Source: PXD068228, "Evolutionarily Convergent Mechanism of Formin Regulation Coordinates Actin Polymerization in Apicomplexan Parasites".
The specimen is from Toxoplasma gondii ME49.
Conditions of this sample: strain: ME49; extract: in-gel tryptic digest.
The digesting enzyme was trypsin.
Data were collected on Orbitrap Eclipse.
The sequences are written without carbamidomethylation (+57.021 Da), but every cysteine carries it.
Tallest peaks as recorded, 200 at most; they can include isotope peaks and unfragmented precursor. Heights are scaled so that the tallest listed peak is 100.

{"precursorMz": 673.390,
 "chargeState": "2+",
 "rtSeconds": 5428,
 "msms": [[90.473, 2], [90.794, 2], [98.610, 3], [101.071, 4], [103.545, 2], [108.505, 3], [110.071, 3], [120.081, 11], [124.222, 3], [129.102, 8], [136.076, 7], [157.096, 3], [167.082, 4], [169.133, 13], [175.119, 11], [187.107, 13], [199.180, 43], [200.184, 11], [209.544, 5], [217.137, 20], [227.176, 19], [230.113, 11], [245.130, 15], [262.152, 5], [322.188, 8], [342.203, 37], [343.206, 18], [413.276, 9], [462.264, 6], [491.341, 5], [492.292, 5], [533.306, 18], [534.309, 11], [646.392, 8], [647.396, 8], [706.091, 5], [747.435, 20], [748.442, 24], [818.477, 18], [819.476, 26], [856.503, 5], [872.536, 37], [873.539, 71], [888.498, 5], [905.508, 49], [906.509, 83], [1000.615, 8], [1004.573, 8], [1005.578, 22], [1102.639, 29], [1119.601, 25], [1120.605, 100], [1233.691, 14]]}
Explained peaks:
mz,ion
175.119,y1
199.180,a2
200.184,a2 iso1
227.176,b2
262.152,y2
342.203,b3
343.206,b3 iso1
462.264,y4
533.306,y5
534.309,y5 iso1
646.392,y6
747.435,y7
818.477,y8
905.508,y9
1004.573,y10
1119.601,y11
Top candidate: LLDVSATLASLSR (99%)
Modifications: none
Monoisotopic mass: 1344.7613 Da
Matched intensity: 34%
Backbone bonds with an ion: 10 of 12
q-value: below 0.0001
From protein: Nucleolar complex-associated protein 3 N-terminal domain-containing protein (TGME49_218070, A0A125YPZ6)
Protein's organism: Toxoplasma gondii
Neutral mass: 1344.765 Da